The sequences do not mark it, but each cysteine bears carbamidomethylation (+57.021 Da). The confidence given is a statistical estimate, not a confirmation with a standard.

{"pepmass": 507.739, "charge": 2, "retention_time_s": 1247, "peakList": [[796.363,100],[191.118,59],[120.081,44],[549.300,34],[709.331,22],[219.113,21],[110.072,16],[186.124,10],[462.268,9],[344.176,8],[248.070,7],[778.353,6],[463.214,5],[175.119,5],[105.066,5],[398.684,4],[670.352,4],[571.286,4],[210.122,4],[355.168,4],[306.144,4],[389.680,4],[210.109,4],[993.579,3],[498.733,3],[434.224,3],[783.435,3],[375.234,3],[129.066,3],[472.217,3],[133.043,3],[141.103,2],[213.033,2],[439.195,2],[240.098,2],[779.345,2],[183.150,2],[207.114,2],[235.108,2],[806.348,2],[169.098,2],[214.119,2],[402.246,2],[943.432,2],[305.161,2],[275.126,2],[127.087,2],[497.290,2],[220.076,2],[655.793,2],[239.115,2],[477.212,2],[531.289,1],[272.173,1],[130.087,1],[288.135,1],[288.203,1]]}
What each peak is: F immonium at 120.08 | C(cam) immonium at 133.04 | y1 at 175.12 | a2 at 191.12 | int FS-CO at 207.11 | b2 at 219.11 | int SC-CO at 220.08 | int FS at 235.11 | int SC at 248.07 | b3-H2O at 288.14 | y2 at 288.20 | b3 at 306.14 | y6++ at 355.17 | y3 at 375.23 | y7-H2O++ at 389.68 | y7++ at 398.68 | y4 at 462.27 | y8-H2O++ at 463.21 | y8++ at 472.22 | precursor-H2O++ at 498.73 | y5-H2O at 531.29 | y5 at 549.30 | y6 at 709.33 | y7-H2O at 778.35 | y7 at 796.36 | y8 at 943.43
Possible identities:
1) AFSCSSSLR	0.50
2) AFSCSSSIR	0.50
I/L variants: identical fragment masses.
Measured neutral mass: 1013.463 Da

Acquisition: Material from Homo sapiens was analysed. Digest: trypsin. Fragmentation technique: HCD.